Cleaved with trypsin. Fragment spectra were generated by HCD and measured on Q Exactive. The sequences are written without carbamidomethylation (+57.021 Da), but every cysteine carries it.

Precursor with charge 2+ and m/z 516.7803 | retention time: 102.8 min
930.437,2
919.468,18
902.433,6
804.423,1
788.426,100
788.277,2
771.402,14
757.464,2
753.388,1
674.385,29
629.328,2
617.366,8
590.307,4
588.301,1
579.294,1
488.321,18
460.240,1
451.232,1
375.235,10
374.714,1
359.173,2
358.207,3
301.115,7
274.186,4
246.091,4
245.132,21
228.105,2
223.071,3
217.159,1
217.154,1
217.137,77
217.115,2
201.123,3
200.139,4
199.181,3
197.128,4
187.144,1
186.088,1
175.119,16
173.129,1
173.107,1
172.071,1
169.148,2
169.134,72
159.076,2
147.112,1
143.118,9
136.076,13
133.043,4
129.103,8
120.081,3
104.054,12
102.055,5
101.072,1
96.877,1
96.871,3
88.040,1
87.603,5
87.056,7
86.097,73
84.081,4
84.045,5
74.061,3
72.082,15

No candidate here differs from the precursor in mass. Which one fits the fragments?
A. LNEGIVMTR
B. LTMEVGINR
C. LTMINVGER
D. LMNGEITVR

D; LMNGEITVR.

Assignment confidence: 99%
Labelled peaks: 72.08 -> Imm-V | 74.06 -> Imm-T | 84.05 -> Imm-E-H2O | 86.10 -> Imm-L/I | 87.06 -> Imm-N | 102.06 -> Imm-E | 104.05 -> Imm-M | 172.07 -> internal NG | 173.13 -> internal TV-CO | 175.12 -> y1 | 201.12 -> internal TV | 217.14 -> a2 | 245.13 -> b2 | 246.09 -> internal MN | 274.19 -> y2 | 301.12 -> internal NGE | 358.21 -> y3-NH3 | 359.17 -> b3 | 375.24 -> y3 | 451.23 -> y8-H2O 2+ | 460.24 -> y8 2+ | 488.32 -> y4 | 617.37 -> y5 | 674.39 -> y6 | 771.40 -> y7-NH3 | 788.43 -> y7 | 902.43 -> y8-NH3 | 919.47 -> y8